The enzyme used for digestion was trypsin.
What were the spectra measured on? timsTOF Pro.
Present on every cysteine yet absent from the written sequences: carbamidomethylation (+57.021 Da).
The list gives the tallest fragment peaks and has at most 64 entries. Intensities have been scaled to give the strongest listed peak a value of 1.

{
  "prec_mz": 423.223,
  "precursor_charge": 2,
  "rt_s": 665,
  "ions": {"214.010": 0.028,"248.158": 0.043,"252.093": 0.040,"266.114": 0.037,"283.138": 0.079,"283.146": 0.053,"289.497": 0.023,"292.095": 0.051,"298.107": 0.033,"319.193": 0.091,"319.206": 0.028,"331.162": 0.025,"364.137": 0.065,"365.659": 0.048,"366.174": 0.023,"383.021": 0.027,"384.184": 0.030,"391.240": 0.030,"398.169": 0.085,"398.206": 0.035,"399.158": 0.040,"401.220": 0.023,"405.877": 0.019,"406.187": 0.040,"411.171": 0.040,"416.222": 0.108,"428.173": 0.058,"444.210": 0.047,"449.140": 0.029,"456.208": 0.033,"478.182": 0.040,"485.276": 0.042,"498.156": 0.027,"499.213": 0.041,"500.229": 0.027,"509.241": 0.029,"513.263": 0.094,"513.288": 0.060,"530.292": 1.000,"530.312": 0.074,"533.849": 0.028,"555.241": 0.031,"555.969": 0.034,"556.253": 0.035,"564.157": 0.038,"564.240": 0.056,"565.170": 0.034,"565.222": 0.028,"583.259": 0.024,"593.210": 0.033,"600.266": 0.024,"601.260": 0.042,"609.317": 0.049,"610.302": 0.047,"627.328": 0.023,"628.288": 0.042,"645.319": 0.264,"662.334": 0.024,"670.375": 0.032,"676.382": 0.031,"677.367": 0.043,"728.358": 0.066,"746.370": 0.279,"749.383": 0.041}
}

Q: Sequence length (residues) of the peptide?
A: 8 amino acid residues.

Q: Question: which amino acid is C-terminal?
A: K, lysine.

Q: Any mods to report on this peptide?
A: None to report.

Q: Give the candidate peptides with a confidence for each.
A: VTDPNATK (prob. 0.99)

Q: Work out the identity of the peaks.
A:
y_2: 248.158
int PNA: 283.138
y_3: 319.193
int PNAT: 384.184
int DPNA: 398.169
y_4-NH3: 416.222
b_5-H2O: 509.241
y_5-NH3: 513.263
y_5: 530.292
y_6-NH3: 628.288
y_6: 645.319
y_7-H2O: 728.358
y_7: 746.370

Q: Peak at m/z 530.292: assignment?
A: That peak, m/z 530.292, is y_5: the last 5 residues (PNATK), charge 1+.